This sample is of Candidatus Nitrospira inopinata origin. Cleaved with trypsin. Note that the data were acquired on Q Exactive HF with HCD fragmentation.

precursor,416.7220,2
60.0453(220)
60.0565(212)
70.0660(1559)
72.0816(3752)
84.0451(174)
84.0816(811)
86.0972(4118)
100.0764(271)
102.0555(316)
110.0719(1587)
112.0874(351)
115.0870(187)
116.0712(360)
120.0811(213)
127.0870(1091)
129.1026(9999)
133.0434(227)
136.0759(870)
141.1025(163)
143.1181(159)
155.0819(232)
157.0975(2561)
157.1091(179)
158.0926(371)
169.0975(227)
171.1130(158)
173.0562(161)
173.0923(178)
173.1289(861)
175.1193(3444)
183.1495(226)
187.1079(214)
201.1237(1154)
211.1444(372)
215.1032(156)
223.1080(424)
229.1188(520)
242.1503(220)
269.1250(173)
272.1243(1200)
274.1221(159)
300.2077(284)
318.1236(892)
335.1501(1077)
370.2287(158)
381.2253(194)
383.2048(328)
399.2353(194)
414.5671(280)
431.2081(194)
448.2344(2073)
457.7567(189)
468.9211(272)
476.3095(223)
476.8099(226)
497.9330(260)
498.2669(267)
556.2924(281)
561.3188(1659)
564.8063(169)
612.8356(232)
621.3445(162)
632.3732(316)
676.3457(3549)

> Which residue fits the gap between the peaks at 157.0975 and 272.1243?
The difference is 115.0268, which corresponds to aspartate (D), residue mass 115.0269.

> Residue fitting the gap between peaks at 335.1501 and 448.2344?
A residue mass of 113.0841, that of leucine or isoleucine (L/I), matches the observed gap of 113.0843.

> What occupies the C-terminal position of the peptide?
Arginine [R].

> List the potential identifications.
GVDLIC(cam)R
Confidence in the match: firm, 99%

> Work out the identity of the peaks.
- 175.1193: y1
- 335.1501: y2
- 448.2344: y3
- 561.3188: y4
- 676.3457: y5
- 157.0975: b2
- 272.1243: b3
- 157.1091: y1-H2O
- 158.0926: y1-NH3
- 318.1236: y2-NH3
- 431.2081: y3-NH3
- 129.1026: a2
- 187.1079: internal-VD-CO
- 201.1237: internal-DL-CO
- 215.1032: internal-VD
- 229.1188: internal-DL
- 274.1221: internal-IC(cam)
- 72.0816: imm. V
- 86.0972: imm. L/I
- 112.0874: imm. R-NH3
- 133.0434: imm. C(cam)

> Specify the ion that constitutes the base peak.
m/z 129.1026 = a2; the first 2 residues (GV), charge 1+, minus CO.

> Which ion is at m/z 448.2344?
The signal at m/z 448.2344 corresponds to y3, namely the last 3 residues (ICR), charge 1+.

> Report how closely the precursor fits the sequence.
Calculated m/z 416.7209 implies an error of +2.6 ppm.